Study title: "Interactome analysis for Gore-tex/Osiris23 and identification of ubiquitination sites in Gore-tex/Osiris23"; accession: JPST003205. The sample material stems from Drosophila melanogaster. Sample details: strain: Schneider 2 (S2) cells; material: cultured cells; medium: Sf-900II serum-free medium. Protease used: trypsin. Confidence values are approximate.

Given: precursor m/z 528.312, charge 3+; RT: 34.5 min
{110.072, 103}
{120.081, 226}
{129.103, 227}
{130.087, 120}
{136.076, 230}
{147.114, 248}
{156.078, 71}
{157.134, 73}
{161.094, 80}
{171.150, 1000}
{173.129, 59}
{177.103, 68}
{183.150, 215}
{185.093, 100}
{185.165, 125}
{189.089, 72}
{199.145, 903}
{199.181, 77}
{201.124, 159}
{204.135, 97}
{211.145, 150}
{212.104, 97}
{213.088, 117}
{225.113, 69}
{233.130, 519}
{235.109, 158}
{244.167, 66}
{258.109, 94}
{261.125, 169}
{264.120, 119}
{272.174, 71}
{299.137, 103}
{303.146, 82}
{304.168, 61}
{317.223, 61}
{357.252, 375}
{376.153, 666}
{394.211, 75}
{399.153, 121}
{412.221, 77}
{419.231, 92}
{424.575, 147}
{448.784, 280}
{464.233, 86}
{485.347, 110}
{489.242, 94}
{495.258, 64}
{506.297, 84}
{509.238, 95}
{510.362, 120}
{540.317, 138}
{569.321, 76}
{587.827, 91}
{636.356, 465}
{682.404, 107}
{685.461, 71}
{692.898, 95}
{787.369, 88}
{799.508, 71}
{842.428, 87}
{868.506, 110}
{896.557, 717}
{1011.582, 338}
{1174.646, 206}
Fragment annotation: 129.10: y1-H2O, 130.09: y1-NH3, 136.08: Y immonium, 147.11: y1, 171.15: a2, 173.13: int SL-CO, 183.15: int LP-CO, 185.09: int DP-CO, 199.15: b2, 201.12: int SL, 211.15: int LP, 212.10: int PN, 213.09: int DP, 233.13: int PY-CO, 261.13: int PY, 299.14: int PNS, 357.25: y3, 376.15: int PYD, 412.22: int PNSL, 424.58: y11³⁺, 448.78: y8²⁺, 485.35: y4, 506.30: y9²⁺, 540.32: int PNSLK, 587.83: y10²⁺, 636.36: y11²⁺, 685.46: y6, 692.90: y12²⁺, 799.51: y7, 896.56: y8, 1011.58: y9, 1174.65: y10
Best hit: VVLPYDPNSLKPLK (confident, 99%)
Molecular formula: C75H123N17O20; Intensity explained: 74%; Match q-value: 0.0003; Protein match: Nuclear pore membrane glycoprotein 210 (Gp210, A1Z6H7); Protein positions: 425-438; Taxon: Drosophila melanogaster